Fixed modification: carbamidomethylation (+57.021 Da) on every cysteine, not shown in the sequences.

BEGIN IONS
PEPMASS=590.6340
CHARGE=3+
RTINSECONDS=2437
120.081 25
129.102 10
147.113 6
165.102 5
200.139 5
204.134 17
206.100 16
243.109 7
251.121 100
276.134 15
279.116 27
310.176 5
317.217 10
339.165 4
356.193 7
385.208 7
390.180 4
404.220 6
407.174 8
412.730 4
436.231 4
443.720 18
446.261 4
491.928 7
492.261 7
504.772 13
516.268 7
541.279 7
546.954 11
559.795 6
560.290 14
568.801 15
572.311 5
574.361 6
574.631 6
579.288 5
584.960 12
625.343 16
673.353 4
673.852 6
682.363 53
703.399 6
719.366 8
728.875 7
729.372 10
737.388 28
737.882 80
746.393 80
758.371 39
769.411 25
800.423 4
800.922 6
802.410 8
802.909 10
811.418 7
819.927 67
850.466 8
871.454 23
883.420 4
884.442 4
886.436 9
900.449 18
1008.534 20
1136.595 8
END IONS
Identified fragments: y1 +K 147.11 | y2 +G 204.13 | y3 +I 317.22 | y4 +E 446.26 | y5 +K 574.36 | y6 +E 703.40 | y7 +F 850.47 | y9 +GT 1008.53 | y9++ 504.77 | y10 +Q 1136.60 | y10++ 568.80 | y11++ +L 625.34 | y12++ +N 682.36 | y13++ +Q 746.39 | y14++ +F 819.93 | y14+++ 546.95 | b2 +MF 279.12 | b3 +Q 407.17 | y1-H2O 129.10 | y10-H2O++ 559.80 | y10-NH3++ 560.29 | y12-H2O++ 673.35 | y12-NH3++ 673.85 | y13-H2O++ 737.39 | y13-NH3++ 737.88 | y14-NH3++ 811.42 | a2 251.12 | precursor-NH3+++ 584.96 | QN internal 243.11 | FQ internal 276.13 | QNL internal 356.19 | FQN internal 390.18 | Imm-F 120.08
Putative peptide: MFQNLQGTFEKEIGK - 0.99
Modifications: none
Formula: C79H124N20O24S
Calculated monoisotopic mass: 1768.8818 Da
Mass error: -0.9 ppm
Share of listed intensity explained: 71%
Order taken from the database: G7-T8

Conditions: Sample conditions: run type: standard. Precursors were fragmented using HCD. Sample: chemically synthesised peptides.